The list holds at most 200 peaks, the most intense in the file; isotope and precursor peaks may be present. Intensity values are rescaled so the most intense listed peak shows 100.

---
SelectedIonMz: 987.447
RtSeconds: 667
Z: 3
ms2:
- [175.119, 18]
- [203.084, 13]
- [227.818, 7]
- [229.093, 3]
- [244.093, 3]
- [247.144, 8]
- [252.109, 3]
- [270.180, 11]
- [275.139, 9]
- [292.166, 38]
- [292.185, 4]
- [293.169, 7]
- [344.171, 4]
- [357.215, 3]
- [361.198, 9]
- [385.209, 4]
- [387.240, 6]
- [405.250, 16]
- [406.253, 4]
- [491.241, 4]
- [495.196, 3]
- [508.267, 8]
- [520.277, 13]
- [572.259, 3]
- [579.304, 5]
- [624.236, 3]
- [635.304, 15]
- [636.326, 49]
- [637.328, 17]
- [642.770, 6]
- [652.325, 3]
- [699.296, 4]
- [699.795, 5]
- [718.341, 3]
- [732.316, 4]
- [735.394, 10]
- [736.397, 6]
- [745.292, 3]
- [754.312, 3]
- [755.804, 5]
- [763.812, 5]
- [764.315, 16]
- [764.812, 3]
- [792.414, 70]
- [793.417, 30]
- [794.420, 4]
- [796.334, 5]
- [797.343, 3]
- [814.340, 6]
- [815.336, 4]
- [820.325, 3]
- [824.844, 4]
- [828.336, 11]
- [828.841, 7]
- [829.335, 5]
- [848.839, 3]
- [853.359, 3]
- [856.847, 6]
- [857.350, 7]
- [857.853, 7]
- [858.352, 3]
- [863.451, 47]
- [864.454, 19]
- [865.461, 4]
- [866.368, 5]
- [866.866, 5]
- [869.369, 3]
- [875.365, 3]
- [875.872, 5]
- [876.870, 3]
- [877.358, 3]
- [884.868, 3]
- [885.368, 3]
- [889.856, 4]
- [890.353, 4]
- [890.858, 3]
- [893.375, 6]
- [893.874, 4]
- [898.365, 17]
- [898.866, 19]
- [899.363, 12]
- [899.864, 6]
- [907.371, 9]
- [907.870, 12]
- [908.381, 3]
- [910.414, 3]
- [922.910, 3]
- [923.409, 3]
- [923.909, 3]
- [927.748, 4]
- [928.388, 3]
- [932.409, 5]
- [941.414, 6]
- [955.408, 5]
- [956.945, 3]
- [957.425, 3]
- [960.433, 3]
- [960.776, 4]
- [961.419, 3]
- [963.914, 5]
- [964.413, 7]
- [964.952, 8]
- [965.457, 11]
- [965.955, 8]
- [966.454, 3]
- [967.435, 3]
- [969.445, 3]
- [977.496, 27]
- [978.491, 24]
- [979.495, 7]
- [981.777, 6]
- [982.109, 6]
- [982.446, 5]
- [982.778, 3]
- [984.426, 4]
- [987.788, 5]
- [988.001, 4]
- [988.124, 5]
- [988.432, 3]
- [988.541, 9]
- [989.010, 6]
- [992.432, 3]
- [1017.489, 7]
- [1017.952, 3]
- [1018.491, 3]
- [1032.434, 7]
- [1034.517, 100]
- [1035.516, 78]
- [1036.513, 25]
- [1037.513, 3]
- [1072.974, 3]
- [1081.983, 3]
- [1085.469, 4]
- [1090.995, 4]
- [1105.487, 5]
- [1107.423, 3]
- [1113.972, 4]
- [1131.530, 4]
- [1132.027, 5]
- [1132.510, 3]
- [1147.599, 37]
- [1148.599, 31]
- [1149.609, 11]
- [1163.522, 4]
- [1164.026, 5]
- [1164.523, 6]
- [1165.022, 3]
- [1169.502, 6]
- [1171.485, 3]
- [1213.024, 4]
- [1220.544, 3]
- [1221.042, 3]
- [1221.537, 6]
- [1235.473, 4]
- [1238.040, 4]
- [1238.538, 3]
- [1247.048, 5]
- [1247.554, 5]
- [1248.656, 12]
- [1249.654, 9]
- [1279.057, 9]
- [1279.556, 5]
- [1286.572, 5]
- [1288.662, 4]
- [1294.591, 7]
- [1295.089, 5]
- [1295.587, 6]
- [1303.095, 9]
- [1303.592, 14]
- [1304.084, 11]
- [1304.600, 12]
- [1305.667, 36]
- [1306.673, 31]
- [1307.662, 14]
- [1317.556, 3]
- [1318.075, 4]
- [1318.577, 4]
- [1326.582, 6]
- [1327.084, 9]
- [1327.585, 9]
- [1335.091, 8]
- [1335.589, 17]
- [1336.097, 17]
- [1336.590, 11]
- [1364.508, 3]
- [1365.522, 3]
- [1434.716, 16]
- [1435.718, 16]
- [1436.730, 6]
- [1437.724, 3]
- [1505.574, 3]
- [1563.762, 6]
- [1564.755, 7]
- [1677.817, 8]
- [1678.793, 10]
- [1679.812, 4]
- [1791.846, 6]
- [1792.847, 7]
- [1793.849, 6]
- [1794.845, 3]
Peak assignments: 175.119: y1 +R | 361.198: y2 +W | 508.267: y3 +F | 579.304: y4 +A | 636.326: y5 +G | 735.394: y6 +V | 792.414: y7 +G | 863.451: y8 +A | 977.496: y9 +N | 1034.517: y10 +G | 1147.599: y11 +L | 1248.656: y12 +T | 1305.667: y13 +G | 1434.716: y14 +E | 1563.762: y15 +E | 1791.846: y17 +NN | 964.952: y18^2 +H | 1163.522: y21^2 +M[Oxidation]SY | 1335.091: y24^2 +LDD | 292.166: b2 +YK | 405.250: b3 +L | 520.277: b4 +D | 635.304: b5 +D | 869.369: b7 +M[Oxidation]S | 1032.434: b8 +Y | 1169.502: b9 +H | 699.296: b11^2 +NN | 763.812: b12^2 +E | 828.336: b13^2 +E | 856.847: b14^2 +G | 907.371: b15^2 +T | 963.914: b16^2 +L | 992.432: b17^2 +G | 344.171: y2-17 | 491.241: y3-17 | 1017.489: y10-17 | 1303.095: y24-64^2 | 1326.582: y24-17^2 | 275.139: b2-17 | 387.240: b3-18 | 718.341: b6-64 | 898.365: b15-18^2 | 955.408: b16-17^2 | 981.777: p-17^3 | 229.093: internal-NN | 244.093: internal-NE | 252.109: internal-HN | 357.215: internal-KLD | 495.196: internal-HNNE | 293.169: b2 M+1 | 406.253: b3 M+1 | 637.328: y5 M+1 | 699.795: b11^2 M+1 | 736.397: y6 M+1 | 793.417: y7 M+1 | 794.420: y7 M+2 | 828.841: b13^2 M+1 | 857.350: b14^2 M+1 | 857.853: b14^2 M+2 | 858.352: b14^2 M+3 | 864.454: y8 M+1 | 865.461: y8 M+2 | 898.866: b15-18^2 M+1 | 899.363: b15-18^2 M+2 | 899.864: b15-18^2 M+3 | 907.870: b15^2 M+1 | 964.413: b16^2 M+1 | 965.457: y18^2 M+1 | 965.955: y18^2 M+2 | 966.454: y18^2 M+3 | 978.491: y9 M+1 | 979.495: y9 M+2 | 982.109: p-17^3 M+1 | 982.446: p-17^3 M+2 | 982.778: p-17^3 M+3 | 1018.491: y10-17 M+1 | 1035.516: y10 M+1 | 1036.513: y10 M+2 | 1037.513: y10 M+3 | 1148.599: y11 M+1 | 1149.609: y11 M+2 | 1164.026: y21^2 M+1 | 1164.523: y21^2 M+2 | 1165.022: y21^2 M+3 | 1249.654: y12 M+1 | 1303.592: y24-64^2 M+1 | 1304.084: y24-64^2 M+2 | 1306.673: y13 M+1 | 1327.084: y24-17^2 M+1 | 1327.585: y24-17^2 M+2 | 1335.589: y24^2 M+1 | 1336.097: y24^2 M+2 | 1336.590: y24^2 M+3 | 1435.718: y14 M+1 | 1436.730: y14 M+2 | 1437.724: y14 M+3 | 1564.755: y15 M+1 | 1792.847: y17 M+1 | 1793.849: y17 M+2 | 1794.845: y17 M+3
Proposed sequence: YKLDDM[Oxidation]SYHNNEEGTLGNAGVGAFWR [almost certain, 99%]
Modifications: oxidation on M6; Molecular formula: C129H186N36O43S; Matched intensity: 74%; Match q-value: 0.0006; Precursor neutral mass: 2959.319 Da

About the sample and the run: Proteins were subjected to digestion with trypsin. Data acquired on Orbitrap Exploris 240.